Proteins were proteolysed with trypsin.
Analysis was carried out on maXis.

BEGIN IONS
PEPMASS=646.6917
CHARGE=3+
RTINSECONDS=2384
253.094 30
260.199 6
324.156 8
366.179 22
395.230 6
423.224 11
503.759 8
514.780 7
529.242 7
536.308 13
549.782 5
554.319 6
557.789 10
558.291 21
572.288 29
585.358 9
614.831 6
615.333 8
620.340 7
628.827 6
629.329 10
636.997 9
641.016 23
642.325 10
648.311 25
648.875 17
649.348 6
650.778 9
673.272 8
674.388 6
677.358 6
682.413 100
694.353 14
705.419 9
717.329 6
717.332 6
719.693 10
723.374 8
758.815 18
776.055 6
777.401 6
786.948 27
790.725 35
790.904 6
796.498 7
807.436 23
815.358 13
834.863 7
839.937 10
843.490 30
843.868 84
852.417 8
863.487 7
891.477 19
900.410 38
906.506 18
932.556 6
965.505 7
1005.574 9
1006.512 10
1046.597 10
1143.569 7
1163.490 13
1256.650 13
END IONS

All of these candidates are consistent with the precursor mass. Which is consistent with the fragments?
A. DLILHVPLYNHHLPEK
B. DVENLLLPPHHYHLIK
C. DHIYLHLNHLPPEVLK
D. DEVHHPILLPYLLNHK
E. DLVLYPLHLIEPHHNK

C, sequence DHIYLHLNHLPPEVLK.

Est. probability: 99%
Annotation: b2 253.094 | y2 260.199 | internal-PPE 324.156 | b3 366.179 | internal-PPEV 423.224 | b8++ 503.759 | b4 529.242 | internal-PPEVL 536.308 | b9++ 572.288 | y5 585.358 | b10++ 628.827 | precursor-NH3+++ 641.016 | b5 642.325 | y11++ 648.875 | b11++ 677.358 | y6 682.413 | y12++ 705.419 | y13++ 786.948 | b14++ 839.937 | y14++ 843.490 | y8 932.556 | b8 1006.512 | y9 1046.597 | b9 1143.569 | b10 1256.650
Likely also present: EGTVVLQYEVR (2+, m/z 646.85): y5 694.353 | y6 807.436 | y7 906.506 | y8 1005.574